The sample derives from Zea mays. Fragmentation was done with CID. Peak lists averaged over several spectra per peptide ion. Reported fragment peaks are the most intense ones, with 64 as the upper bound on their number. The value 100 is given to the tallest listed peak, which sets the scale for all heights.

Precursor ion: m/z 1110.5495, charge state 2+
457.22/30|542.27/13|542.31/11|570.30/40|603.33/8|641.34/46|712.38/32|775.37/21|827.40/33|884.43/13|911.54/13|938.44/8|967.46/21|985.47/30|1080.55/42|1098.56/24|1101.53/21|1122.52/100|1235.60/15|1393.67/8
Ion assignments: 457.22 -> b4 | 542.31 -> a5 | 570.30 -> b5 | 603.33 -> y5 | 641.34 -> b6 | 712.38 -> b7 | 775.37 -> y7 | 827.40 -> b8 | 884.43 -> b9 | 938.44 -> y8 | 967.46 -> b10-H2O | 985.47 -> b10 | 1080.55 -> b11-H2O | 1098.56 -> b11 | 1101.53 -> precursor-H2O++ | 1122.52 -> y10 | 1235.60 -> y11 | 1393.67 -> y13
Best match: VVEEIAADGTLPSYGDLEDVK [99%]
Modified residues: none | Calculated monoisotopic mass: 2219.0845 Da | Bond coverage: 11 of 20 | Residues the ladder does not order: V1-E4, P12-S13, G15-D16, L17-K21